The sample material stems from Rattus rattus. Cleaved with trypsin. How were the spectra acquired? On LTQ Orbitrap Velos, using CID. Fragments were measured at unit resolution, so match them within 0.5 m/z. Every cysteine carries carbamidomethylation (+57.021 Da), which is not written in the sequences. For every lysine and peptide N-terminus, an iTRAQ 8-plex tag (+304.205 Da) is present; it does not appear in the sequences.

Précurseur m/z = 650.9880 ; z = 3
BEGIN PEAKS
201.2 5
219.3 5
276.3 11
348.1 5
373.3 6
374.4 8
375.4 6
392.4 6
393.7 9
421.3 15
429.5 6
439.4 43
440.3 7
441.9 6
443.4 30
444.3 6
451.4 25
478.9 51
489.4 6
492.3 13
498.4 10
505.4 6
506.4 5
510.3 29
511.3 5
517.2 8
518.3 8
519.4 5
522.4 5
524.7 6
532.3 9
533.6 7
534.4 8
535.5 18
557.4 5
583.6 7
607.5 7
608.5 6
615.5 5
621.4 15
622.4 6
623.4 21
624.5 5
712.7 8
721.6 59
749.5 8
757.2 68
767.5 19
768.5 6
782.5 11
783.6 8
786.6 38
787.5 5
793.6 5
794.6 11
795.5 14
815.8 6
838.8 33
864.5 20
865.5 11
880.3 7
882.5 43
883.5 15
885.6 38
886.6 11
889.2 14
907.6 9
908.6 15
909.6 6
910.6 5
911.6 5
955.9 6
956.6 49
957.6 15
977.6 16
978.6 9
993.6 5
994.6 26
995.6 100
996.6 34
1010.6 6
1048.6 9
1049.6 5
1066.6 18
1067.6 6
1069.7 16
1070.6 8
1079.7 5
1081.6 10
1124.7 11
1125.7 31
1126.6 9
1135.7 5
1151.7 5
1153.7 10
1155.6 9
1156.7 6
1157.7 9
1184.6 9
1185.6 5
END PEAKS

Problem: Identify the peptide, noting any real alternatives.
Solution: TGCYVALDQEAYTR (99%)

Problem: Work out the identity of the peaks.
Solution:
m/z 276.3: y2
m/z 439.4: y3
m/z 510.3: y4
m/z 767.5: y6
m/z 882.5: y7
m/z 441.9: y7^2
m/z 995.6: y8
m/z 498.4: y8^2
m/z 1066.6: y9
m/z 583.6: y10^2
m/z 623.4: b3
m/z 786.6: b4
m/z 885.6: b5
m/z 443.4: b5^2
m/z 956.6: b6
m/z 478.9: b6^2
m/z 1069.7: b7
m/z 535.5: b7^2
m/z 1184.6: b8
m/z 721.6: b10^2
m/z 757.2: b11^2
m/z 838.8: b12^2
m/z 889.2: b13^2
m/z 421.3: y3-18
m/z 492.3: y4-18
m/z 621.4: y5-18
m/z 749.5: y6-18
m/z 864.5: y7-18
m/z 977.6: y8-18
m/z 1048.6: y9-18
m/z 440.3: y3 M+1
m/z 511.3: y4 M+1
m/z 624.5: b3 M+1
m/z 787.5: b4 M+1
m/z 865.5: y7-18 M+1
m/z 883.5: y7 M+1
m/z 886.6: b5 M+1
m/z 957.6: b6 M+1
m/z 978.6: y8-18 M+1
m/z 996.6: y8 M+1
m/z 1067.6: y9 M+1
m/z 1070.6: b7 M+1
m/z 1185.6: b8 M+1

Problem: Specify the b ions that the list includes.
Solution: b3, b4, b5, b6, b7, b8, b10, b11, b12 and b13.